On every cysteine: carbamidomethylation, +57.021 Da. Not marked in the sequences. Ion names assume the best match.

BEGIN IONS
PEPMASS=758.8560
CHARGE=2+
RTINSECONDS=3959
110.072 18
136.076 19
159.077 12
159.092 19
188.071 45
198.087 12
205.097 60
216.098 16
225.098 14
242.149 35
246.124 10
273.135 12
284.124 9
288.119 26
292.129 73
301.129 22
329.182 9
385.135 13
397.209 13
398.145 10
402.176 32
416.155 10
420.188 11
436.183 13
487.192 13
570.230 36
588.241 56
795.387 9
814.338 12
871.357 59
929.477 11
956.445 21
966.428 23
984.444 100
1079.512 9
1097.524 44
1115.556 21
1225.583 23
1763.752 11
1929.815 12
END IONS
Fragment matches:
| m/z | ion |
|---|---|
| 205.097 | y1 |
| 292.129 | y2 |
| 420.188 | y3 |
| 929.477 | y8 |
| 301.129 | b2 |
| 416.155 | b3 |
| 487.192 | b4 |
| 588.241 | b5 |
| 814.338 | b7 |
| 871.357 | b8 |
| 436.183 | b8++ |
| 984.444 | b9 |
| 1097.524 | b10 |
| 1225.583 | b11 |
| 402.176 | y3-H2O |
| 398.145 | b3-H2O |
| 570.230 | b5-H2O |
| 966.428 | b9-H2O |
| 1079.512 | b10-H2O |
| 273.135 | a2 |
| 956.445 | a9 |
| 198.087 | internal-QS-H2O |
| 216.098 | internal-QS |
| 242.149 | internal-IQ |
| 284.124 | internal-PEG |
| 288.119 | internal-DAT |
| 329.182 | internal-IQS |
| 397.209 | internal-PEGI |
| 110.072 | imm. H |
| 136.076 | imm. Y |
| 159.092 | imm. W |
Likeliest peptide: HYDATPEGIIQSW
Assignment confidence: 99%
Formula: C69H97N17O22; Calculated mass: 1515.6994 Da; Mass error: -1.3 ppm; Share of listed intensity explained: 85%; Backbone bonds with an ion: 10 of 12; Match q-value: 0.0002; Protein: Dipeptidyl peptidase 3 (SMACR_04358, A0A8S9A2N1); Observed mass: 1515.697 Da; Peptide ends: one end was not made by the enzyme; Residues whose order the peaks leave open: H1-Y2, P6-E7

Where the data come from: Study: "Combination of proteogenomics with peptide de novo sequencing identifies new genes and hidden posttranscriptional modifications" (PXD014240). Source organism: Sordaria macrospora. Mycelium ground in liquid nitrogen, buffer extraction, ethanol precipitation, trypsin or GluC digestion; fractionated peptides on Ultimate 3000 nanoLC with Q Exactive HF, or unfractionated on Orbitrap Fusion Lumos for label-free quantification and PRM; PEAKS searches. The sample: strain: R19027 (wild type); genotype: wild type; genome: PRJNA391581; material: mycelium; time: 7 days; medium: BMM liquid medium; method: trypsin digestion, pH 8. Digestion protease: trypsin.